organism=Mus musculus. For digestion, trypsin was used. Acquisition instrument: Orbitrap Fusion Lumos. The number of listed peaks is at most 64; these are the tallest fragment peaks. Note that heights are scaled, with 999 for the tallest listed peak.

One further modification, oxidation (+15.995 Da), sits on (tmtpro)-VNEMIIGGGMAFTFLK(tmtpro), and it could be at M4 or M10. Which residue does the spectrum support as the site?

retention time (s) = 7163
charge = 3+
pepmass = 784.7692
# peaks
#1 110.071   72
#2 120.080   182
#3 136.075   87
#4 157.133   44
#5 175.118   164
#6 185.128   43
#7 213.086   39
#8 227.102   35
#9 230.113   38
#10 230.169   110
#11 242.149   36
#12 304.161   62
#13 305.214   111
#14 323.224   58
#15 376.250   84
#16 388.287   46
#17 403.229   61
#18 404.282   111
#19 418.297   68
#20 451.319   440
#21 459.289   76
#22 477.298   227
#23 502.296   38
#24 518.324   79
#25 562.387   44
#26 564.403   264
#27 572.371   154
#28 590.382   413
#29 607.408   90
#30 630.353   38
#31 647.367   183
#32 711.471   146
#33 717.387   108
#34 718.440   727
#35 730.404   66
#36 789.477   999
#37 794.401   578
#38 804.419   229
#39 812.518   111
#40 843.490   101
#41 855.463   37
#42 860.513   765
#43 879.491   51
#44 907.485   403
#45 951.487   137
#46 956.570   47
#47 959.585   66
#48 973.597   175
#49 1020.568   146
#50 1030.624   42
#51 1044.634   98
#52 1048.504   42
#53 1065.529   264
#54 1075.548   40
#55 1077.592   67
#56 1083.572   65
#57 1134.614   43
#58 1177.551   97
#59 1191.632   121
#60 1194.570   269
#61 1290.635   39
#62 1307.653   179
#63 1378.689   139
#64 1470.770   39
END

The modification resides on M4; written in full, (tmtpro)-VNEM(ox)IIGGGMAFTFLK(tmtpro). The observation of b_4 at 794.401, b_5 at 907.485 and b_6 at 1020.568 is consistent with M4 and inconsistent with M10.

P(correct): 99%
Fragment annotation: 451.319 y_1; 564.403 y_2; 711.471 y_3; 812.518 y_4; 959.585 y_5; 1030.624 y_6; 404.282 b_1; 518.324 b_2; 647.367 b_3; 794.401 b_4; 907.485 b_5; 1020.568 b_6; 1077.592 b_7; 1134.614 b_8; 1191.632 b_9; 730.404 b_4-CH4SO; 843.490 b_5-CH4SO; 956.570 b_6-CH4SO; 879.491 a_5; 120.080 imm(F); 305.214 whole tag